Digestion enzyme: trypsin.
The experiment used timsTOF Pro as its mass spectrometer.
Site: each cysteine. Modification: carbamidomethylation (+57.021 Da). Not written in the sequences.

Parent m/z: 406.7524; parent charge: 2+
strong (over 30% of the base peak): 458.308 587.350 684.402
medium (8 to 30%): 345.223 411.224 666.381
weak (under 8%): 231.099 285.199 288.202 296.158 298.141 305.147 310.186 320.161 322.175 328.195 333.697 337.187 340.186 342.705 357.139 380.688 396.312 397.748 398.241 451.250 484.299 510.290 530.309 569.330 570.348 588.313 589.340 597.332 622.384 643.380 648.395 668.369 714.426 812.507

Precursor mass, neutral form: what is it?
Evaluating 2 × (m/z − 1.00728) gives 811.490 Da.

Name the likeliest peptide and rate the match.
KPELAVR [98%]

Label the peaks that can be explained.
345.22 (y(3) +AVR), 458.31 (y(4) +L), 587.35 (y(5) +E), 684.40 (y(6) +P), 342.71 (y(6)++), 328.20 (y(3)-NH3), 333.70 (y(6)-H2O++), 337.19 (b(3)-H2O), 451.25 (b(4)-NH3), 397.75 (precursor-H2O++), 398.24 (precursor-NH3++), 322.18 (internal PEL-H2O), 340.19 (internal PEL), 411.22 (internal PELA), 510.29 (internal PELAV)

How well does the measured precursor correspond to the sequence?
The calculated m/z equals 406.7531; accordingly, the error equals -1.6 ppm.